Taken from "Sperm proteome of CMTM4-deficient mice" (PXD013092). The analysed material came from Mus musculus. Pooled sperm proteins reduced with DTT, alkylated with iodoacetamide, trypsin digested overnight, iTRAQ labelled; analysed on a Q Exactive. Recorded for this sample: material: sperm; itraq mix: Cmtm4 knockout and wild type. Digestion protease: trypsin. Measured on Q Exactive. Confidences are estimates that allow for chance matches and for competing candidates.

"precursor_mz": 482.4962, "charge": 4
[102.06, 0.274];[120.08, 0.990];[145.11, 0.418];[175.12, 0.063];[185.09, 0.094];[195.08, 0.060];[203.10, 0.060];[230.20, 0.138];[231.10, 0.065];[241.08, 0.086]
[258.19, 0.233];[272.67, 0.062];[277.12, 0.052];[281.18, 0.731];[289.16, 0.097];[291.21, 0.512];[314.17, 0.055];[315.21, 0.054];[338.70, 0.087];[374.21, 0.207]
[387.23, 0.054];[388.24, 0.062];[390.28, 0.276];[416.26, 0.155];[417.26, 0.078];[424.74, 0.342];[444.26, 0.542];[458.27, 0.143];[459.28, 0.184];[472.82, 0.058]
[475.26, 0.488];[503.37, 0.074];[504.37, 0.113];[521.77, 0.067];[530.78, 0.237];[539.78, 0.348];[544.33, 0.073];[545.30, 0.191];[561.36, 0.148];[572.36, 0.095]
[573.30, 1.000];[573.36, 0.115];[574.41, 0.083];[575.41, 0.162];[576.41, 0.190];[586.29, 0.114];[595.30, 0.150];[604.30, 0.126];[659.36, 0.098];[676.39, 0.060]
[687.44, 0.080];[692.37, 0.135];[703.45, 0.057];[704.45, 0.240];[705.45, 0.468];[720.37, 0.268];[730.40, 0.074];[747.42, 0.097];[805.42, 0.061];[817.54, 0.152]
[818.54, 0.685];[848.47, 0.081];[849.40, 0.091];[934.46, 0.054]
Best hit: (itraq4)-LGEEFEETTADNRK(itraq4) [near certain]
Formula: C76[13C]6H131N21[15N]2O30 | Precursor mass error: -0.9 ppm | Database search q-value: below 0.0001 | Order taken from the database: N12-R13
Labelled peaks: [(291.21, "y(1)"), (561.36, "y(3)"), (281.18, "y(3)²⁺"), (676.39, "y(4)"), (338.70, "y(4)²⁺"), (747.42, "y(5)"), (374.21, "y(5)²⁺"), (848.47, "y(6)"), (424.74, "y(6)²⁺"), (475.26, "y(7)²⁺"), (539.78, "y(8)²⁺"), (604.30, "y(9)²⁺"), (258.19, "b(1)"), (315.21, "b(2)"), (444.26, "b(3)"), (573.30, "b(4)"), (720.37, "b(5)"), (849.40, "b(6)"), (544.33, "y(3)-NH3"), (272.67, "y(3)-NH3²⁺"), (659.36, "y(4)-NH3"), (730.40, "y(5)-NH3"), (530.78, "y(8)-H2O²⁺"), (595.30, "y(9)-H2O²⁺"), (230.20, "a(1)"), (416.26, "a(3)"), (545.30, "a(4)"), (692.37, "a(5)"), (185.09, "int(TT-H2O)"), (203.10, "int(TT)"), (231.10, "int(ET)"), (277.12, "int(EF)"), (102.06, "Imm-E"), (120.08, "Imm-F"), (145.11, "intact tag")]